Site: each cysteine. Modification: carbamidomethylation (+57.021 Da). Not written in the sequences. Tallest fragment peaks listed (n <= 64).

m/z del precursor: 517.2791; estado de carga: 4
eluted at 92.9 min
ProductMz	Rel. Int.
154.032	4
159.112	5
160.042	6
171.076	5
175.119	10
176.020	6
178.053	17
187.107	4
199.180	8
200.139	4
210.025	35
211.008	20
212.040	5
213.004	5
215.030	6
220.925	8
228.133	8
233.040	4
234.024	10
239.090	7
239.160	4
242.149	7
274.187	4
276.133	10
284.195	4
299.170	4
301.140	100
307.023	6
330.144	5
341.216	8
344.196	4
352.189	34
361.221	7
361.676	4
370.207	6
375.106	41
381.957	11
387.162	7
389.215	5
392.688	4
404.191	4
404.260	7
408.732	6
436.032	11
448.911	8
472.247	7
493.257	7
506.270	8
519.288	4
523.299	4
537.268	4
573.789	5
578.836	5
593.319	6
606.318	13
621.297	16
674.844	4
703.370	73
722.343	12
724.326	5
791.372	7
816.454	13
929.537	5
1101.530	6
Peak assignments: {"175.12": "y1", "228.13": "internal GGL", "284.20": "internal GLL", "341.22": "internal GGLL", "352.19": "y6^2", "361.68": "b6^2", "404.26": "y3", "408.73": "y7^2", "506.27": "b4", "519.29": "y4", "578.84": "y11^2", "606.32": "y5", "621.30": "b5", "703.37": "y6", "722.34": "b6", "791.37": "b7-18", "816.45": "y7", "929.54": "y8"}
Match: TRTFN(+0.98)TSTGGLLLPSDTKR
How sure: 0.98
Lower-ranked matches: none close
Mods: deamidation on N5
Theoretical neutral mass: 2065.0804 Da
Matched intensity: 34%
Backbone bonds with an ion: 11 of 18
Protein match: X-ray repair cross-complementing protein 6 (XRCC6, P12956)
Location: 300-318
Neutral mass: 2065.087 Da
Order not shown by the fragments: T1-F4, S7-T8, G9-L11, T17-K18

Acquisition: Species listed for the study: Homo sapiens and Mus musculus. The sample was digested using trypsin. Acquired on Q Exactive.